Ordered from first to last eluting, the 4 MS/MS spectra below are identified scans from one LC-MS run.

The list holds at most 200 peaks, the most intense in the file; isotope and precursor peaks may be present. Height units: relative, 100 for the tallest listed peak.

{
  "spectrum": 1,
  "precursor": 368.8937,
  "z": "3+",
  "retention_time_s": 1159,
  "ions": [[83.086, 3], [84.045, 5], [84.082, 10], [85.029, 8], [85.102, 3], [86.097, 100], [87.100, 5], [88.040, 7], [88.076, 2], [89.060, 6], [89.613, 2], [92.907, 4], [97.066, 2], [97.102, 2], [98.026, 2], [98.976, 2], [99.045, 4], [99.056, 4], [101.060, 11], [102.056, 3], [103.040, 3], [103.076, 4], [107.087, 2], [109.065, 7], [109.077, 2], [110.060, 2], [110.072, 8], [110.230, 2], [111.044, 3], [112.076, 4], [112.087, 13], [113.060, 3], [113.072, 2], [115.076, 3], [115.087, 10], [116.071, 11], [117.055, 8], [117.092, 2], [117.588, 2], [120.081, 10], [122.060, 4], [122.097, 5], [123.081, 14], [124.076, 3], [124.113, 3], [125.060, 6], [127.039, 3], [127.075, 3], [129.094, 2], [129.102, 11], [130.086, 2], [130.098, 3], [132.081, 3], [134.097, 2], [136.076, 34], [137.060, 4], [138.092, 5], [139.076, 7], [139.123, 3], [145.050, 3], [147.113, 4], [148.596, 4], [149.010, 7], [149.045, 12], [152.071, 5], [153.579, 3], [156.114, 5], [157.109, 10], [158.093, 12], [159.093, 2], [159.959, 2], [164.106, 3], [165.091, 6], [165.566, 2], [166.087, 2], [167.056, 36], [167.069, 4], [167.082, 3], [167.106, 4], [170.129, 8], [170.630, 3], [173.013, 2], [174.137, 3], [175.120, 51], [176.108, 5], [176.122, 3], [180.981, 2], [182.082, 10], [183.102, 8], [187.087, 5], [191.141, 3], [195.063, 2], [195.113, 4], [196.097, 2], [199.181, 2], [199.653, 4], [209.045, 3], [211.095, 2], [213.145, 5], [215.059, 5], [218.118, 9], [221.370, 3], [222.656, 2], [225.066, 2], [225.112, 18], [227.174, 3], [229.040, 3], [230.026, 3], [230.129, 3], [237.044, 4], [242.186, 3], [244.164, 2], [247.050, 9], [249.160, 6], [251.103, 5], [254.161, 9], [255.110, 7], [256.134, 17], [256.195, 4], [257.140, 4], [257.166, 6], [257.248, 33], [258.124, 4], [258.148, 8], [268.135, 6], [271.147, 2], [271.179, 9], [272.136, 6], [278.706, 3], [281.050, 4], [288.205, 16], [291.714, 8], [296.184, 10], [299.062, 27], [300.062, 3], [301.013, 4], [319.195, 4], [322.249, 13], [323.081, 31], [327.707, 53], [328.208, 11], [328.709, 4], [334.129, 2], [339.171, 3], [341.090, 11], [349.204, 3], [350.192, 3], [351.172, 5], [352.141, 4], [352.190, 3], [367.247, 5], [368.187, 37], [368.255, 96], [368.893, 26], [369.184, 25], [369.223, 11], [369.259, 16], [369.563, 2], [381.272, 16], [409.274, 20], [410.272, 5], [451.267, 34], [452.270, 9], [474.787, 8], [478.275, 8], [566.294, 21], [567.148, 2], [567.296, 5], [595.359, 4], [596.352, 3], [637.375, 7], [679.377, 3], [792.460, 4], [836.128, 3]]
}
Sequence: RRLLDYLR (confidence 0.99)
Calculated monoisotopic mass: 1103.6564 Da | Taxon: Nitrospira moscoviensis
Identified fragments: immonium L/I = 86.097, immonium L/I iso1 = 87.100, immonium D = 88.040, immonium R-NH3 = 112.087, immonium Y = 136.076, b2-NH3^2 = 148.596, b2^2 = 157.109, y1-NH3 = 158.093, y1 = 175.120, y1 iso1 = 176.122, y2-NH3 = 271.179, y2 = 288.205, b2-NH3 = 296.184, b5-NH3^2 = 319.195, b5^2 = 327.707, b5^2 iso1 = 328.208, b5^2 iso2 = 328.709, prec^3 = 368.893, y3 = 451.267, y3 iso1 = 452.270, y7^2 = 474.787, y4 = 566.294, y4 iso1 = 567.296, b5-NH3 = 637.375, y5 = 679.377, y6 = 792.460

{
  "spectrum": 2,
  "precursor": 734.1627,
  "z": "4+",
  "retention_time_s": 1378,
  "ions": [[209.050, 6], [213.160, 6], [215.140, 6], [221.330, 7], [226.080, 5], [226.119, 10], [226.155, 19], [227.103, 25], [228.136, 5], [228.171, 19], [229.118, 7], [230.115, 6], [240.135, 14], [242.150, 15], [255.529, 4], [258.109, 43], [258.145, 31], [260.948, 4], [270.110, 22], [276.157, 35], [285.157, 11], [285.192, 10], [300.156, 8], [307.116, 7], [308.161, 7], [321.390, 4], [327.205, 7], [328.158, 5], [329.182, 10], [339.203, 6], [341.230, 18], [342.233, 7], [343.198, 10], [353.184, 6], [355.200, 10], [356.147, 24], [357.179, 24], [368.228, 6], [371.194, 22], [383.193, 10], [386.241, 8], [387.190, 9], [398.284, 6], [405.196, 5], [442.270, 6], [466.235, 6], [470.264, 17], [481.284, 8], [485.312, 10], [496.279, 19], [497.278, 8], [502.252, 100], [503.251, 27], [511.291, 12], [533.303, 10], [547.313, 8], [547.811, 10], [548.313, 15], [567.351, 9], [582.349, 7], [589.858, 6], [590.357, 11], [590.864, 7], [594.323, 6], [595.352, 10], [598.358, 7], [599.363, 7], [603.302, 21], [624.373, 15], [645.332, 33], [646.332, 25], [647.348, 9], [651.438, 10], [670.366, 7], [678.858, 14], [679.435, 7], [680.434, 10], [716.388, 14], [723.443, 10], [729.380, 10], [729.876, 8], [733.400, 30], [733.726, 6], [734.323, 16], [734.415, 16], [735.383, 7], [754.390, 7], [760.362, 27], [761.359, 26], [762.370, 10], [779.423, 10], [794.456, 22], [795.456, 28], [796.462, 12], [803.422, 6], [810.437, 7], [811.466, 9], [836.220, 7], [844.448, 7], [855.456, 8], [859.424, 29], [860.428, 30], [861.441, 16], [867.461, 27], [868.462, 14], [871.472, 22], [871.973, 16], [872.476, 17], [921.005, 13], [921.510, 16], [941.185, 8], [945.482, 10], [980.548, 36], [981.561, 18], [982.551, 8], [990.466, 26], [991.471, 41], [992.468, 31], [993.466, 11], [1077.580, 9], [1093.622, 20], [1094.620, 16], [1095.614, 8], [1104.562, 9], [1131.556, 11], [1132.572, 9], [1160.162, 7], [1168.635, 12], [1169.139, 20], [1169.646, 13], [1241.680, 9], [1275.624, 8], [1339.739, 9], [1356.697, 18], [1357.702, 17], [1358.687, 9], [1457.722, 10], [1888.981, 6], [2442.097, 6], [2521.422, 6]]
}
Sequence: IGAEVKPGDILVGKVTPKGETQLTPEEK (confidence 0.99)
Calculated monoisotopic mass: 2932.6121 Da | Taxon: Nitrospira moscoviensis
Identified fragments: b3 = 242.150, int(GAE) = 258.109, y2-H2O = 258.145, int(PGD) = 270.110, y2 = 276.157, int(VGK) = 285.192, int(AEV) = 300.156, int(TPK) = 327.205, b7-H2O^2 = 339.203, a4 = 343.198, b4-H2O = 353.184, int(PEE) = 356.147, int(GAEV) = 357.179, b4 = 371.194, int(PGDI) = 383.193, int(GKVT) = 386.241, y3-H2O = 387.190, y3 = 405.196, a5 = 442.270, b5 = 470.264, int(PGDIL) = 496.279, int(PGDIL) iso1 = 497.278, y4 = 502.252, y4 iso1 = 503.251, b11^2 = 547.313, b11^2 iso1 = 547.811, b6 = 598.358, y5 = 603.302, y12^2 = 678.858, y6 = 716.388, y13^2 = 729.380, y13^2 iso1 = 729.876, y22^3 = 779.423, b24^3 = 811.466, y7 = 844.448, b9 = 867.461, b9 iso1 = 868.462, y16^2 = 871.472, y16^2 iso1 = 871.973, y16^2 iso2 = 872.476, y17^2 = 921.005, y17^2 iso1 = 921.510, y8 = 945.482, b10 = 980.548, b11 = 1093.622, b11 iso1 = 1094.620, b11 iso2 = 1095.614, y10 = 1131.556, y22^2 = 1168.635, y22^2 iso1 = 1169.139, y22^2 iso2 = 1169.646, y12 = 1356.697, y12 iso1 = 1357.702
Another precursor seems to contribute: ALRPQIDKGNIMVDLNNER (3+, m/z 732.73): b3 = 341.230, y5 = 645.332, y6 = 760.362, b7 = 794.456, y7 = 859.424, y8 = 990.466

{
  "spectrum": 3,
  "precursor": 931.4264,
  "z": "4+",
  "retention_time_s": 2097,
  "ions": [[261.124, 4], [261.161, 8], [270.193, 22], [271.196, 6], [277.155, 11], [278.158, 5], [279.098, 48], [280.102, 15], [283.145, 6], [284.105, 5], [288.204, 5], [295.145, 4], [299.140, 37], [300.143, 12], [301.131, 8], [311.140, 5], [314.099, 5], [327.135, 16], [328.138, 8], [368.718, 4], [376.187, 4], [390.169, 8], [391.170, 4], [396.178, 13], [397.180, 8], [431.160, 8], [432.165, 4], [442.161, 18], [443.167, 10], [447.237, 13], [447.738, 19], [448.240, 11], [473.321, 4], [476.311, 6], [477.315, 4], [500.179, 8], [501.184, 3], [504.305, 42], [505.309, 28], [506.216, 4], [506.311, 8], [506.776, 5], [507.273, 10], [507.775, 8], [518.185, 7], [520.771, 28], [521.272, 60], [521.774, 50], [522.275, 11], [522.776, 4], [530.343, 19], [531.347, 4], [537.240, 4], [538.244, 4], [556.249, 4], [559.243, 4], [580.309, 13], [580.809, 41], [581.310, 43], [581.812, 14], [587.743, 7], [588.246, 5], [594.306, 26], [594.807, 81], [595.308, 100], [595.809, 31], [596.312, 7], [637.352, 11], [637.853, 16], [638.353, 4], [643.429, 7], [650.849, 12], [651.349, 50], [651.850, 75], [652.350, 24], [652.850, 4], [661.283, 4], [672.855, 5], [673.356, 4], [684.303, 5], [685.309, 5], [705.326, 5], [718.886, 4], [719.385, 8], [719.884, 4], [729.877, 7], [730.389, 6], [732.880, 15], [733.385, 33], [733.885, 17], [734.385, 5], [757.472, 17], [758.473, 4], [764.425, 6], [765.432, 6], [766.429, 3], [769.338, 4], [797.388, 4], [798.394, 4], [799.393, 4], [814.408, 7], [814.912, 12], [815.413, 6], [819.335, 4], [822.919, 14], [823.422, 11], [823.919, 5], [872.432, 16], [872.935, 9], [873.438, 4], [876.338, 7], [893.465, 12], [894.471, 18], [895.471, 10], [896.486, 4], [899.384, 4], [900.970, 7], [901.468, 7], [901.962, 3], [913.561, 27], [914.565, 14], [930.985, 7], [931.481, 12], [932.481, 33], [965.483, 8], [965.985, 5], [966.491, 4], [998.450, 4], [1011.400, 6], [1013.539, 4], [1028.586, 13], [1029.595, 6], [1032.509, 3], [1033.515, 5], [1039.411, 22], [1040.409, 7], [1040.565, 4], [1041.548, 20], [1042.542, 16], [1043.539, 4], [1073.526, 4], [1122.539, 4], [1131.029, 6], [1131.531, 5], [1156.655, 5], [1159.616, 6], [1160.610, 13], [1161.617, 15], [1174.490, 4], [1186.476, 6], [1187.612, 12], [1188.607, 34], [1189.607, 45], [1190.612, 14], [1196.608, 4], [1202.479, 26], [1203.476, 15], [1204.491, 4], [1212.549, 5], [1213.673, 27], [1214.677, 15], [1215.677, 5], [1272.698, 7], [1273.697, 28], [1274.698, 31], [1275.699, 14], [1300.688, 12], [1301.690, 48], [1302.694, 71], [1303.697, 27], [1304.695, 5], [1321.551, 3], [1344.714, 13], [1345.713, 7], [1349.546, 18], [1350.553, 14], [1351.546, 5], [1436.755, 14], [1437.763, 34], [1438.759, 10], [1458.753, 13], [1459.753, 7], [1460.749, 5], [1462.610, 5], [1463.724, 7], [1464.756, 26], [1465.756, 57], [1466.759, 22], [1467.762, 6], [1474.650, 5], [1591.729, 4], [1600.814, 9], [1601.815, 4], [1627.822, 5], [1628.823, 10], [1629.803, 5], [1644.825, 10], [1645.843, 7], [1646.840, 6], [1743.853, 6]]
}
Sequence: YDQTSHSGYYFIDSEEGVWNMGQDGVNLGGKIR (confidence 0.99)
Calculated monoisotopic mass: 3721.6743 Da | Taxon: Nitrospira moscoviensis
Identified fragments: b2 = 279.098, b2 iso1 = 280.102, y2 = 288.204, y4 = 473.321, y5 = 530.343, y5 iso1 = 531.347, y6 = 643.429, y13^2 = 672.855, y13^2 iso1 = 673.356, y14^2 = 729.877, y7 = 757.472, y7 iso1 = 758.473, y15-NH3^2 = 814.408, y15-NH3^2 iso1 = 814.912, y15-NH3^2 iso2 = 815.413, b7 = 819.335, y15^2 = 822.919, y15^2 iso1 = 823.422, y15^2 iso2 = 823.919, b8 = 876.338, y17^2 = 900.970, y17^2 iso1 = 901.468, y17^2 iso2 = 901.962, y9 = 913.561, y9 iso1 = 914.565, y18^2 = 965.483, y18^2 iso1 = 965.985, y18^2 iso2 = 966.491, y10 = 1028.586, y10 iso1 = 1029.595, b9 = 1039.411, b9 iso1 = 1040.409, y20^2 = 1073.526, y21-NH3^2 = 1122.539, y21^2 = 1131.029, y21^2 iso1 = 1131.531, y11 = 1156.655, a10 = 1174.490, b10 = 1202.479, b10 iso1 = 1203.476, y12 = 1213.673, y12 iso1 = 1214.677, y12 iso2 = 1215.677, a11 = 1321.551, y13 = 1344.714, y13 iso1 = 1345.713, b11 = 1349.546, b11 iso1 = 1350.553, b11 iso2 = 1351.546, y14 = 1458.753, y14 iso1 = 1459.753, y14 iso2 = 1460.749, b12 = 1462.610, y15-NH3 = 1627.822, y15-NH3 iso1 = 1628.823, y15 = 1644.825
Another precursor seems to contribute: LRPHPYEFFLYYDV (2+, m/z 929.96): b2 = 270.193, y3 = 396.178, b4 = 504.305, y4 = 559.243, b6 = 764.425, b7 = 893.465, b10 = 1300.688

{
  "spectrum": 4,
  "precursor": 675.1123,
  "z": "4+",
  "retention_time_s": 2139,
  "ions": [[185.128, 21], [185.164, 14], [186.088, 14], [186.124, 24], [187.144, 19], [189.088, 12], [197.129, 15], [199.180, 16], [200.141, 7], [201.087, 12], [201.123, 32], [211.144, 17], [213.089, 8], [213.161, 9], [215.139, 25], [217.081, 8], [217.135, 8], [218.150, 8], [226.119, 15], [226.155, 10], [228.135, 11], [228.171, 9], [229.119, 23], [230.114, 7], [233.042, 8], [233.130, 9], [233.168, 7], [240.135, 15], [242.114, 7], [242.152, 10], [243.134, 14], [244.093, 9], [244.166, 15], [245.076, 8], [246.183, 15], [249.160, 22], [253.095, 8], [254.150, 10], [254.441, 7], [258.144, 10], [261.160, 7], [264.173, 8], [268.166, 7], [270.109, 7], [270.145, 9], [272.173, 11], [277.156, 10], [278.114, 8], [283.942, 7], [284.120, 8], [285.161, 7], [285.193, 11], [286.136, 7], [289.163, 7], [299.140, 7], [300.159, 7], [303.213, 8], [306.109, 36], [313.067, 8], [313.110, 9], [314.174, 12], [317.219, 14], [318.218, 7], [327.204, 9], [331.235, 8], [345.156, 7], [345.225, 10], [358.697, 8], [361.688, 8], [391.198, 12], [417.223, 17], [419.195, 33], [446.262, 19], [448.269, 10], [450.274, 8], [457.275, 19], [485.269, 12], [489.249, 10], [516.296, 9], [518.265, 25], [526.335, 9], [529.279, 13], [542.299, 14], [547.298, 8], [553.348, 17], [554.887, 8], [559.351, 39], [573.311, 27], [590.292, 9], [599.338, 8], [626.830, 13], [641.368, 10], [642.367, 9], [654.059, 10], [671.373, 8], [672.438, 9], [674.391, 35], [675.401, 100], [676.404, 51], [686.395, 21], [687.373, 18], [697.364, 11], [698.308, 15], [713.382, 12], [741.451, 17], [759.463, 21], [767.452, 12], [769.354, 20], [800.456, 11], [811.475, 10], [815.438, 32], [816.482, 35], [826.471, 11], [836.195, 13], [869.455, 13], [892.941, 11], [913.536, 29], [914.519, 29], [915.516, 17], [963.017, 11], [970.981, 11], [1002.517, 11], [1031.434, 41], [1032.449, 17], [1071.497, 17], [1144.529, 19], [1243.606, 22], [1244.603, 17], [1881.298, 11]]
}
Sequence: TSVDHGTAFDIVGKGIADPGSLLEAVK (confidence 0.99)
Calculated monoisotopic mass: 2696.4021 Da | Taxon: Nitrospira moscoviensis
Identified fragments: b2 = 189.088, y2-H2O = 228.171, int(GTA) = 230.114, int(GSL-H2O) = 240.135, int(PGS) = 242.114, int(GIA) = 242.152, y2 = 246.183, int(GSL) = 258.144, int(DPG) = 270.109, b3-H2O = 270.145, int(VGK) = 285.193, b6^2 = 299.140, int(IAD) = 300.159, int(LEA) = 314.174, y3 = 317.219, y4 = 446.262, y9-H2O^2 = 448.269, y9^2 = 457.275, y5 = 559.351, y6 = 672.438, b7 = 698.308, y7-H2O = 741.451, y7 = 759.463, b8 = 769.354, y8 = 816.482, b18^2 = 892.941, y9 = 913.536, b10 = 1031.434, b11 = 1144.529, b12 = 1243.606, b12 iso1 = 1244.603

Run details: The sample comes from Nitrospira moscoviensis. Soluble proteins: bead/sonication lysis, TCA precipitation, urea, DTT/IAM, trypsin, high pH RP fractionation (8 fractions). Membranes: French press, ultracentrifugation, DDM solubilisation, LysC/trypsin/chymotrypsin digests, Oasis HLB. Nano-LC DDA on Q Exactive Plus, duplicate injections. Experimental condition: strain: M-1; genome: NZ_CP011801.1; material: cells; medium: NOB mineral salts medium with nitrite; setting: membrane bioreactor, steady state; extract: membrane protein fraction (DDM solubilised). Enzyme used for proteolysis: trypsin.